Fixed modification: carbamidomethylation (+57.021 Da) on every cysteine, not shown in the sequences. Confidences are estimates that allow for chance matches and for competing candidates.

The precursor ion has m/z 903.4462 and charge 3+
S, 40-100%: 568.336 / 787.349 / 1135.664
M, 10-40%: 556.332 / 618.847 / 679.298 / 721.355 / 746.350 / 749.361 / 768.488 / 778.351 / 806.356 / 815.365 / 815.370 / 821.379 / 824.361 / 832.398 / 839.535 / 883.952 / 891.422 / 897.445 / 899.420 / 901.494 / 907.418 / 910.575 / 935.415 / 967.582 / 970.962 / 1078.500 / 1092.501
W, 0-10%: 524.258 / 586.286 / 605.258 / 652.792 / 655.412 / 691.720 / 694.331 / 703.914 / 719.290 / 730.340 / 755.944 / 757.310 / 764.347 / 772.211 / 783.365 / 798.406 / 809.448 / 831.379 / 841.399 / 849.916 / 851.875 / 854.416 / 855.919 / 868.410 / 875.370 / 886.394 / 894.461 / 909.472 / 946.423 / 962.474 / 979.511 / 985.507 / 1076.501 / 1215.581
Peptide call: LFIDNFDK[Succinyl]YTDTPAGAALVAAGPKL
How sure: 30%
Ion assignments: y6 = 556.332, y7 = 655.412, y8 = 768.488, y9 = 839.535, y10 = 910.575, y11 = 967.582, y13 = 1135.664, y13++ = 568.336, b12++ = 787.349, b16++ = 935.415, b17++ = 970.962, y23-H2O++ = 1215.581, b5-NH3 = 586.286, b8-NH3 = 1076.501, b12-H2O++ = 778.351, precursor-H2O+++ = 897.445

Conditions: Protease: trypsin.